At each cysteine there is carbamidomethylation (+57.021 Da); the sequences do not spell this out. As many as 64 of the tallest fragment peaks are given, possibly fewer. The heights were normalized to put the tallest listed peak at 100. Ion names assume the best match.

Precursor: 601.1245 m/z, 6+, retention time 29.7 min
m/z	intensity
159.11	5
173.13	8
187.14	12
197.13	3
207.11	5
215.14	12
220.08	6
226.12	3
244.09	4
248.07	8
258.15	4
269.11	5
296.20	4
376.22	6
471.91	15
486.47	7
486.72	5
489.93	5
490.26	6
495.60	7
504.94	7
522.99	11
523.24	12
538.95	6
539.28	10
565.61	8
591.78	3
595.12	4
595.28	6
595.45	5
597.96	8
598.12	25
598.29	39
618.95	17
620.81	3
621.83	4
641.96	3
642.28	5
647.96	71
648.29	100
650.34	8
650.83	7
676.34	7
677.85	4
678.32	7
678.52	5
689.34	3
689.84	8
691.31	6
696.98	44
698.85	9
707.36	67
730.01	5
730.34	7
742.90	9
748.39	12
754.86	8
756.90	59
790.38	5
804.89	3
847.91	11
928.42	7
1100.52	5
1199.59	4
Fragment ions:
ion	m/z
y3 +TQK	376.22
y4 +Y	539.28
y5 +H	676.34
y5^3+	226.12
y6 +N	790.38
y10^2+	620.81
y11^2+ +H	689.34
y12^2+ +M	754.86
y14^2+ +SV	847.91
y14^3+	565.61
y15^3+ +C	618.95
y16^3+ +S	647.96
y17^3+ +F	696.98
y18^3+ +V	730.01
b2 +LT	215.14
b10^2+	621.83
b11^2+ +G	650.34
b12^2+ +N	707.36
b12^3+	471.91
b13^2+ +V	756.90
b13^3+	504.94
y2-NH3	258.15
b2-H2O	197.13
b3-H2O	296.20
b12-NH3^2+	698.85
b13-NH3^2+	748.39
a2	187.14
precursor-H2O^6+	597.96
precursor-NH3^6+	598.12
int(SC-CO)	220.08
int(SC)	248.07
int(MH)	269.11
precursor-NH3^6+ M+1	598.29
y16^3+ M+1	648.29
y11^2+ M+1	689.84
y18^3+ M+1	730.34
Suggested sequence: LTVDKSRWQQGNVFSCSVMHEALHNHYTQK via the M+1 peak
Probability correct: 0.85
Competing matches: none close
Chemical formula: C156H238N48O47S2
Matched intensity: 79%
Bonds covered: 15 of 29

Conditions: The sample: material: plasma. Proteins were subjected to digestion with trypsin. MS/MS fragmentation: HCD.